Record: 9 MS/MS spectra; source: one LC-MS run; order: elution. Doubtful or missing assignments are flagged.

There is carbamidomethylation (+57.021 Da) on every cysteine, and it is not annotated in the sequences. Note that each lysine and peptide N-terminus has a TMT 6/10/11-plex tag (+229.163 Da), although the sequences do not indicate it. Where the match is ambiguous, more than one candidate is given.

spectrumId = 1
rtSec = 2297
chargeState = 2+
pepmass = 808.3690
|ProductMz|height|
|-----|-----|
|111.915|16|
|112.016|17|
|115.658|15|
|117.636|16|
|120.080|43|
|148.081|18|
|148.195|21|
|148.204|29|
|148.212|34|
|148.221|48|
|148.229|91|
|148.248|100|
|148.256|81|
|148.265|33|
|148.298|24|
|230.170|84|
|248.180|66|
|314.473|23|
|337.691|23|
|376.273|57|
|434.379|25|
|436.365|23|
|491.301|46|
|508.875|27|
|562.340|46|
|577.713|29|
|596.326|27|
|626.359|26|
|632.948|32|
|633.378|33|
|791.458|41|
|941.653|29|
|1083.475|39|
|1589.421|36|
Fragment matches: none made
Possible peptides: no peptide assigned

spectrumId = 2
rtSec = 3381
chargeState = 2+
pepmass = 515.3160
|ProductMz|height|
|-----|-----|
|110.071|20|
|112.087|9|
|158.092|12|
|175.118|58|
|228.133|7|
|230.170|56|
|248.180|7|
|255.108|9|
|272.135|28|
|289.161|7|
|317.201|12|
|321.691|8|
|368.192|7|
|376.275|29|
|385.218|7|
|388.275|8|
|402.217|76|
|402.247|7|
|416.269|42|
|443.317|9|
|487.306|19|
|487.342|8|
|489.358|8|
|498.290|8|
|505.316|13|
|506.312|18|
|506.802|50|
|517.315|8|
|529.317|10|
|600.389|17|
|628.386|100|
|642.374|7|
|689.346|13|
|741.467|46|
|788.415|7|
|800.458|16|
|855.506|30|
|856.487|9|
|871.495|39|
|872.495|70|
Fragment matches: none made
Possible peptides: no confident match

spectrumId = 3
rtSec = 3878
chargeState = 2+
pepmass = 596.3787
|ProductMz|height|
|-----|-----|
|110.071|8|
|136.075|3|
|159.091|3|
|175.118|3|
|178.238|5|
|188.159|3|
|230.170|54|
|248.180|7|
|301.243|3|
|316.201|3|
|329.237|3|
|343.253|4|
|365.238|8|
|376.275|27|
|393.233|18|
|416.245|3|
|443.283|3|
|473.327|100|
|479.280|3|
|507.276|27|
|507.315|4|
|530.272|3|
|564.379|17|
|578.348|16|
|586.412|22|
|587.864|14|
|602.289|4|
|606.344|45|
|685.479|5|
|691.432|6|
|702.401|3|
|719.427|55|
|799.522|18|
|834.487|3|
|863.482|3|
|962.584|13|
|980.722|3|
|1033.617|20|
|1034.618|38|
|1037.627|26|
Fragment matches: none made
Possible peptides: unidentified

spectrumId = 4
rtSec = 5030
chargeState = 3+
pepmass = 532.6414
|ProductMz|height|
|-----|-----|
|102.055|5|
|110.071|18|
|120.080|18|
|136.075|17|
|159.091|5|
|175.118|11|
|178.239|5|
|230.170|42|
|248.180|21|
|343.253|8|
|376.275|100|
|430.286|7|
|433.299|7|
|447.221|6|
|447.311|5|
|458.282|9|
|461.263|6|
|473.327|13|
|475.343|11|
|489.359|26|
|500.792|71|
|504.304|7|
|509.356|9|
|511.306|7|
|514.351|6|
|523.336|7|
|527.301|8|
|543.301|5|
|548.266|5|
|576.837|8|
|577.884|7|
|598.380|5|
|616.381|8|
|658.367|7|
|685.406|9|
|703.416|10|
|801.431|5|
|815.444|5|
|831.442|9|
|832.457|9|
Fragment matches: none made
Possible peptides: none found

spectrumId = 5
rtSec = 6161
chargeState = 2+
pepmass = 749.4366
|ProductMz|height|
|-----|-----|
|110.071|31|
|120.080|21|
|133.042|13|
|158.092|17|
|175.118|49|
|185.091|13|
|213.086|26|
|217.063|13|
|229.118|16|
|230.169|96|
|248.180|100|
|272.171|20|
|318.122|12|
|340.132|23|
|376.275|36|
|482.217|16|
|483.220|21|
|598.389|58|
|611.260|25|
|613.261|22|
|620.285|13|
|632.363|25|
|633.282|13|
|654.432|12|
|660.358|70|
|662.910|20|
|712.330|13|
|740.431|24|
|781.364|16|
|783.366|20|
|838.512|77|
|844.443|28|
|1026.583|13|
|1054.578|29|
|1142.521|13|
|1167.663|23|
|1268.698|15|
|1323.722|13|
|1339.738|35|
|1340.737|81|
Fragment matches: none made
Possible peptides: unidentified

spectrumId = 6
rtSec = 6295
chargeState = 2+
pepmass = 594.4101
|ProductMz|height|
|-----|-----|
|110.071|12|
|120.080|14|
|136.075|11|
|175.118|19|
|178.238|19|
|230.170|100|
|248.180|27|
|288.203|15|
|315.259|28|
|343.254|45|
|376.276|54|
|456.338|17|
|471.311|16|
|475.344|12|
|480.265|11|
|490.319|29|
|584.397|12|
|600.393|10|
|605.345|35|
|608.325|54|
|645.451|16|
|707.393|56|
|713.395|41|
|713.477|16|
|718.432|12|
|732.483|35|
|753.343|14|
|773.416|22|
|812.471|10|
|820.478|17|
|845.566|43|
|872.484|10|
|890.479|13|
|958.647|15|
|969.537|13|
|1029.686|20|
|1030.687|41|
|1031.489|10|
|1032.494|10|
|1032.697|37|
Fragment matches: cleaved tag at 230.170; a1 at 315.259; b1 at 343.254; y1 at 376.276; b2 at 456.338; y2 at 475.344; b4 at 600.393; y4 at 645.451; b5 at 713.477; y5 at 732.483; y6 at 845.566
Possible peptides:
- IISGLVK (90%)
Apparently also in the isolation window: YSQVLADGLDNK/3 at m/z 594.33, with b2 at 480.265; y2 at 490.319; y3 at 605.345; b3 at 608.325; b4 at 707.393; y4 at 718.432; b5 at 820.478; y6 at 890.479

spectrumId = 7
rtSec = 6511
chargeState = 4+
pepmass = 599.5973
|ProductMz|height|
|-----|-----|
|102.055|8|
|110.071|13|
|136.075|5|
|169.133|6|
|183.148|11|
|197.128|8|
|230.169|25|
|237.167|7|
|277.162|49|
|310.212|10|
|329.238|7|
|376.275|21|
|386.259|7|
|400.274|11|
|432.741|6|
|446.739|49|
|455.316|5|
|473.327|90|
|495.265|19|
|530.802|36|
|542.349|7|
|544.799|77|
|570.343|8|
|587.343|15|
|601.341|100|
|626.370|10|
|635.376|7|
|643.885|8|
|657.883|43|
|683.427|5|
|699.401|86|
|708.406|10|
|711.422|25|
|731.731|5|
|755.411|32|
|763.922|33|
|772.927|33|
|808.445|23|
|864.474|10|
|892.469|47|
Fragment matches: none made
Possible peptides: no peptide assigned

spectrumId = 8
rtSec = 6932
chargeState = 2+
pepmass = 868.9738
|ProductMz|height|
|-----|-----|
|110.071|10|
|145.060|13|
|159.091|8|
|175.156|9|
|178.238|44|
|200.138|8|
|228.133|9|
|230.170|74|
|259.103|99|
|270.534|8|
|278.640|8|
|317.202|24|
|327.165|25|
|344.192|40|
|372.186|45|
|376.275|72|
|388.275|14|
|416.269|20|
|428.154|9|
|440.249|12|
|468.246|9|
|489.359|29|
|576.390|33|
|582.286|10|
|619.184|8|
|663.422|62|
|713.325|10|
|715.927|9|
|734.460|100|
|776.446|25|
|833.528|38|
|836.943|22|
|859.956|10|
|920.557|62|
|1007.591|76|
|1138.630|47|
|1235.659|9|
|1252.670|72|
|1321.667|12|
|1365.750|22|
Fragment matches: none made
Possible peptides: unassigned

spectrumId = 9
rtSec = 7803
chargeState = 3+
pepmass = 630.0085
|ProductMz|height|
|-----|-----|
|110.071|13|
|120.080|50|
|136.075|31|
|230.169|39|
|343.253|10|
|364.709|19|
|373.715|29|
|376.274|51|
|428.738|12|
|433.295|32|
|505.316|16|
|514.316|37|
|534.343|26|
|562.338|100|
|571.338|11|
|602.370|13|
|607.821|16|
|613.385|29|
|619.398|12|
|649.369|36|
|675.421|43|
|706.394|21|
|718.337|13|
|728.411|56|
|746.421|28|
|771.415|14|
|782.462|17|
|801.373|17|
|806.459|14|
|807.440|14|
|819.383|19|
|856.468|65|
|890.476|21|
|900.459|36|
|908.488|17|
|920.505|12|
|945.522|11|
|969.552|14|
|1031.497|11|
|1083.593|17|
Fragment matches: none made
Possible peptides: no confident match

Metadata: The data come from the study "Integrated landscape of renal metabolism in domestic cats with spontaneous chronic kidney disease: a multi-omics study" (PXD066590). The sample is from Felis catus. Conditions of this sample: material: kidney cortex. Proteins were subjected to digestion with trypsin. The instrument used was Orbitrap Fusion Lumos.